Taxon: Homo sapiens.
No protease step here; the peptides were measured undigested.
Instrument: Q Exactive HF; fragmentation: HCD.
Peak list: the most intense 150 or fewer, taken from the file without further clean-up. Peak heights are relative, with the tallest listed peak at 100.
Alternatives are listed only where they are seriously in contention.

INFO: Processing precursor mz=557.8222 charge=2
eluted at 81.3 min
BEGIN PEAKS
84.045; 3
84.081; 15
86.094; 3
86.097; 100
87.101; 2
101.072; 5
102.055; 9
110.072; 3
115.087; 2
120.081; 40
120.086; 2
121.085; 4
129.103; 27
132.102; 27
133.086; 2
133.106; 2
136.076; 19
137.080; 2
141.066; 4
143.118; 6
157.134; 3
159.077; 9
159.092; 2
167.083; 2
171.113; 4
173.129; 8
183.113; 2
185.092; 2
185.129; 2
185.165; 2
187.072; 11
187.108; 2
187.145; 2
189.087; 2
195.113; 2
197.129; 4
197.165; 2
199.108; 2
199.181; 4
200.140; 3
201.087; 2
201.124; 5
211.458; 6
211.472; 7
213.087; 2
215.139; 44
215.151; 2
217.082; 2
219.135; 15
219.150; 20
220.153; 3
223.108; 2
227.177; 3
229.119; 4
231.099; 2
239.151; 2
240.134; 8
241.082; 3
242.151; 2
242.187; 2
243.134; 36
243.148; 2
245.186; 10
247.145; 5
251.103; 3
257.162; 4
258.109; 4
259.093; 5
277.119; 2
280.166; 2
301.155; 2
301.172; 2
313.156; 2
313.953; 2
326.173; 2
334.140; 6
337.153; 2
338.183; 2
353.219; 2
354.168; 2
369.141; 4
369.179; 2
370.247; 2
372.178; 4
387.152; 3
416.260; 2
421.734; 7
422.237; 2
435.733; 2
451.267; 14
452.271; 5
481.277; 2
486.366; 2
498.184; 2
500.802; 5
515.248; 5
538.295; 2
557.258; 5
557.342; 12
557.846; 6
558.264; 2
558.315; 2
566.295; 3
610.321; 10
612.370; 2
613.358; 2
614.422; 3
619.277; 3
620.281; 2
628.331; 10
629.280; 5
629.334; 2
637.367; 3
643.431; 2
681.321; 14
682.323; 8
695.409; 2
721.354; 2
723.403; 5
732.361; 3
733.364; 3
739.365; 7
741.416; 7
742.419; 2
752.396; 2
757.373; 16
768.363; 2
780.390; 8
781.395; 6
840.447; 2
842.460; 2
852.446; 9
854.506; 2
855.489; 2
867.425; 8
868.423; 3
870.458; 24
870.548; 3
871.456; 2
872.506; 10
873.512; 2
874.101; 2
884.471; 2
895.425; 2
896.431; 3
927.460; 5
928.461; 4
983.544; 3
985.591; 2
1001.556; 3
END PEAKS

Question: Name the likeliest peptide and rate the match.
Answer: LEEEQKLIL
Confidence: very strong, 98%
Competing matches: -

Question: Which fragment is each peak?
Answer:
mz,ion
84.045,imm(E-H2O)
84.081,imm(K-NH3)
86.097,imm(L/I)
87.101,imm(L/I) iso1
101.072,imm(Q)
102.055,imm(E)
132.102,y1
133.106,y1 iso1
215.139,a2
227.177,y2-H2O
243.134,b2
245.186,y2
354.168,b3-H2O
369.141,internal EEQ-H2O
370.247,internal QKL
372.178,b3
387.152,internal EEQ
435.733,b7++
486.366,y4
515.248,internal EEQK
614.422,y5
629.280,b5
739.365,b6-H2O
757.373,b6
842.460,a7
852.446,b7-H2O
854.506,y7-H2O
855.489,y7-NH3
870.458,b7
871.456,b7 iso1
872.506,y7
873.512,y7 iso1
983.544,b8
1001.556,y8

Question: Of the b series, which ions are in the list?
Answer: b2, b3, b5, b6, b7 and b8.

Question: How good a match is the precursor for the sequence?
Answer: Taking 557.8213 as the calculated m/z, the error equals +1.5 ppm.

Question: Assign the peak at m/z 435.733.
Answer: Ion b7++ is the peak at m/z 435.733: the first 7 residues (LEEEQKL), charge 2+.

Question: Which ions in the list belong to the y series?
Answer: y1, y2, y4, y5, y7 and y8.